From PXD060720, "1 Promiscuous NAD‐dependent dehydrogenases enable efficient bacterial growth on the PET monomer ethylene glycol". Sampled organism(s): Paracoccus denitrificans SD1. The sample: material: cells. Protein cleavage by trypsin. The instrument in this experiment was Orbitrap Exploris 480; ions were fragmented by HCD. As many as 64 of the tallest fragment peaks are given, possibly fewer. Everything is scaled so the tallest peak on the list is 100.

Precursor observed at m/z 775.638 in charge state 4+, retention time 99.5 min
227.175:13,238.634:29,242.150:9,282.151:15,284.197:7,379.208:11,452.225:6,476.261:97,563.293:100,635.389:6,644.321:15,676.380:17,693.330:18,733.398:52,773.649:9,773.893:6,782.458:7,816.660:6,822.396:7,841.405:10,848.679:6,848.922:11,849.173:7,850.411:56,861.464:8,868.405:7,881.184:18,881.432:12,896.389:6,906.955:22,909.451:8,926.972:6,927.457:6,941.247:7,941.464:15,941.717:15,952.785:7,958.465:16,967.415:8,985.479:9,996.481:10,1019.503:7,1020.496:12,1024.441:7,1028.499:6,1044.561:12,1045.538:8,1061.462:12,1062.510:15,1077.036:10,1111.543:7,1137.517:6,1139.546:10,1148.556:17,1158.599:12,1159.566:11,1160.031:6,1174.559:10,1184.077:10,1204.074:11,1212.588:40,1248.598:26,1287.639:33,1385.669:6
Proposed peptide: LLGLTHFFDNELGGSLHGEGGSGAGLSPFGR (very strong)
Formula: C138H207N39O43
Intensity explained: 72%
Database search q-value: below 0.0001
Source protein: Peptidase M19, renal dipeptidase (Pden_1833, A1B336)
Position in protein: 212-242
Observed mass: 3098.523 Da
Order not shown by the fragments: L4-H6, F8-D9, G13-L16, G18-E19, G20-S22, F29-R31
Identified fragments:
227.175	b2
238.634	y4++
242.150	internal-AGL
282.151	y5++
284.197	b3
379.208	y3
476.261	y4
563.293	y5
635.389	b6
644.321	b11++
676.380	y6
693.330	y15++
733.398	y7
782.458	b7
822.396	y25+++
841.405	y19-H2O++
850.411	y19++
861.464	y9
906.955	y20++
958.465	y29+++
1019.503	b19++
1028.499	y22++
1044.561	b9
1111.543	b22-NH3++
1139.546	b23-H2O++
1148.556	b23++
1158.599	b10
1174.559	y13-NH3
1184.077	b24++
1204.074	b25-NH3++
1212.588	b25++
1248.598	y14
1287.639	b11
1385.669	y15